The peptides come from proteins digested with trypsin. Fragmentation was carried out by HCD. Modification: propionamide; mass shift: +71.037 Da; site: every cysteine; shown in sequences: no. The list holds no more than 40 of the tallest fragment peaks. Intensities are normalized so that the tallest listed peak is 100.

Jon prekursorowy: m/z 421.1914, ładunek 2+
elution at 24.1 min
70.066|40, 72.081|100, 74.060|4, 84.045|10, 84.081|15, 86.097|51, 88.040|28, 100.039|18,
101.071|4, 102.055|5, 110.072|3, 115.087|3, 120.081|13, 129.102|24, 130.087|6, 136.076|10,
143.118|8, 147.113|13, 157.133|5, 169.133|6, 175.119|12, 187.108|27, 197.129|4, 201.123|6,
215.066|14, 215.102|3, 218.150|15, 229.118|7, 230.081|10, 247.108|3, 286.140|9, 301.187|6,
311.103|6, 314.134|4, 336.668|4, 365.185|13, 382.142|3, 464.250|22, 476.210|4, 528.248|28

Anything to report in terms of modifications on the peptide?
Yes, as follows: acetylation on the N-terminus and oxidation on M5.

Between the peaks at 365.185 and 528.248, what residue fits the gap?
Gap: 163.063 | Match: tyrosine (Y) | Residue mass: 163.063

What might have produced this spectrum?
[Acetyl]-GDVYM[Oxidation]AK (confidence 99%)

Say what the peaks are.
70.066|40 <unknown>, 72.081|100 <imm V>, 74.060|4 <unknown>, 84.045|10 <unknown>, 84.081|15 <imm K-NH3>, 86.097|51 <unknown>, 88.040|28 <imm D>, 100.039|18 <b(1)>,
101.071|4 <unknown>, 102.055|5 <unknown>, 110.072|3 <unknown>, 115.087|3 <unknown>, 120.081|13 <unknown>, 129.102|24 <y(1)-H2O>, 130.087|6 <y(1)-NH3>, 136.076|10 <imm Y>,
143.118|8 <unknown>, 147.113|13 <y(1)>, 157.133|5 <unknown>, 169.133|6 <unknown>, 175.119|12 <unknown>, 187.108|27 <internal DV-CO>, 197.129|4 <unknown>, 201.123|6 <y(2)-NH3>,
215.066|14 <b(2)>, 215.102|3 <internal DV>, 218.150|15 <y(2)>, 229.118|7 <unknown>, 230.081|10 <unknown>, 247.108|3 <unknown>, 286.140|9 <a(3)>, 301.187|6 <y(3)-CH4SO>,
311.103|6 <internal YM[Oxidation]>, 314.134|4 <b(3)>, 336.668|4 <unknown>, 365.185|13 <y(3)>, 382.142|3 <internal YM[Oxidation]A>, 464.250|22 <y(4)-CH4SO>, 476.210|4 <unknown>, 528.248|28 <y(4)>

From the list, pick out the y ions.
y1, y2, y3 and y4.

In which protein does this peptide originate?
14-3-3 domain-containing protein (PANT1444_LOCUS8583, A0A7S0HJF3, Phaeocystis antarctica), residues 2 to 8 (other genes whose proteins hold it: 1).

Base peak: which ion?
m/z 72.081 is due to imm V, that is, the immonium ion of valine.

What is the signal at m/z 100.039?
The ion observed at m/z 100.039 is b(1). It represents the first residue (G), charge 1+.